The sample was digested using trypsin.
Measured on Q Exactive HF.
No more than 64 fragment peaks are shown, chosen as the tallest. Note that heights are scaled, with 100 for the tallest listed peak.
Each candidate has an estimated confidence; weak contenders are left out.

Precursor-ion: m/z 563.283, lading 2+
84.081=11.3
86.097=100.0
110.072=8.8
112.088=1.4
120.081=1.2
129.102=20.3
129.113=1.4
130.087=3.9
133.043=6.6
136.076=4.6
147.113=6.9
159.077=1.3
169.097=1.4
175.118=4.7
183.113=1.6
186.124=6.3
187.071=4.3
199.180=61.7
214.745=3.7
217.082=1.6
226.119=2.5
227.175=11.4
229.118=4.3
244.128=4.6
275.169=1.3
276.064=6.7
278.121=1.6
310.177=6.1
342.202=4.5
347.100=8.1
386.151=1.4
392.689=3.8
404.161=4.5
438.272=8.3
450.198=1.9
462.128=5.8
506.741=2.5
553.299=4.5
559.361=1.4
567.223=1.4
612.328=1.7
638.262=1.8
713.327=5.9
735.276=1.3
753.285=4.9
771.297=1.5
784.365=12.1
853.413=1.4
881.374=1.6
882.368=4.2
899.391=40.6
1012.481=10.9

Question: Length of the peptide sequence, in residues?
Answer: 9 residues long.

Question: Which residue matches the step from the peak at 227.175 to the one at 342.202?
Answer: Here the gap is 115.027, a match for aspartate (D) with its residue mass of 115.027.

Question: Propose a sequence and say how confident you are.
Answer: LLDAC(cam)DKYK
Match probability: 99%

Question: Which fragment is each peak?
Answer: {"y(1)": 147.113, "y(2)": 310.177, "y(3)": 438.272, "y(4)": 553.299, "y(5)": 713.327, "y(6)": 784.365, "y(6) 2+": 392.689, "y(7)": 899.391, "y(7) 2+": 450.198, "y(8)": 1012.481, "y(8) 2+": 506.741, "b(2)": 227.175, "b(3)": 342.202, "y(1)-H2O": 129.102, "y(1)-NH3": 130.087, "y(7)-H2O": 881.374, "y(7)-NH3": 882.368, "a(2)": 199.180, "int(DA-CO)": 159.077, "int(DA)": 187.071, "int(LD)": 229.118, "int(DK)": 244.128, "int(C(cam)D)": 276.064, "int(DAC(cam))": 347.100, "int(C(cam)DK)": 404.161, "int(DAC(cam)D)": 462.128, "int(C(cam)DKY)": 567.223, "Imm-K-NH3": 84.081, "Imm-L/I": 86.097, "Imm-C(cam)": 133.043, "Imm-Y": 136.076}

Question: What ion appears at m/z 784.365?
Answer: Peak m/z 784.365 -> y(6): the last 6 residues (ACDKYK), charge 1+.

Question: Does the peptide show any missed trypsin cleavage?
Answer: 1, on the C-terminal side of K7.

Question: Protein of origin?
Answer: Proline iminopeptidase (DPMN_057837, A0A9D4HFD0), residues 335 to 343.